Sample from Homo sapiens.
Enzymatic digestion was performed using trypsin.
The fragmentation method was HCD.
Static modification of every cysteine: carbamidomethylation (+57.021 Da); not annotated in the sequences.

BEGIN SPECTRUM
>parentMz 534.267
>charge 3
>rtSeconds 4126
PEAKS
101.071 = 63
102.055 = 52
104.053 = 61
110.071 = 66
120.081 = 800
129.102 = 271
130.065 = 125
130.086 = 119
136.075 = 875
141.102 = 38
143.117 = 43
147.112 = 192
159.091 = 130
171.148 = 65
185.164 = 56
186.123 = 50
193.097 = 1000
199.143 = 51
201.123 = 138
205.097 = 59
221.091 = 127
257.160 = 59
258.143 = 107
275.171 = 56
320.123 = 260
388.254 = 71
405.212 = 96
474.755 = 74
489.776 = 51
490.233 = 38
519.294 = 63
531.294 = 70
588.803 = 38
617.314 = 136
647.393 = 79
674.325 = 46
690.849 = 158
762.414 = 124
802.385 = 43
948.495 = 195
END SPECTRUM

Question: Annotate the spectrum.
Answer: 193.097 a2, 136.075 immonium Y, 120.081 immonium F, 129.102 y1-H2O, 320.123 int. FGD, 948.495 y7, 147.112 y1, 690.849 y11++, 617.314 y10++, 159.091 immonium W, 221.091 b2, 762.414 y6, 130.086 y1-NH3, 258.143 y2-NH3, 647.393 y5, 474.755 y7++, 388.254 y3, 531.294 y8++, 519.294 y4, 101.071 immonium Q, 104.053 immonium M, 205.097 int. FG, 257.160 y2-H2O, 275.171 y2, 588.803 y9++

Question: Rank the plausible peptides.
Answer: GYFGDIWDKMLQK, very strong

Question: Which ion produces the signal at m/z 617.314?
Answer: At m/z 617.314 the ion is y10++, which denotes the last 10 residues (GDIWDKMLQK), charge 2+.

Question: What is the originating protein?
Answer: Fatty-acid amide hydrolase 1 (FAAH, O00519), residues 525 to 537.

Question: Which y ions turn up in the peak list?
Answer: y1, y2, y3, y4, y5, y6, y7, y8, y9, y10 and y11.

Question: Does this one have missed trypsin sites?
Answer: The sequence shows 1: after K9.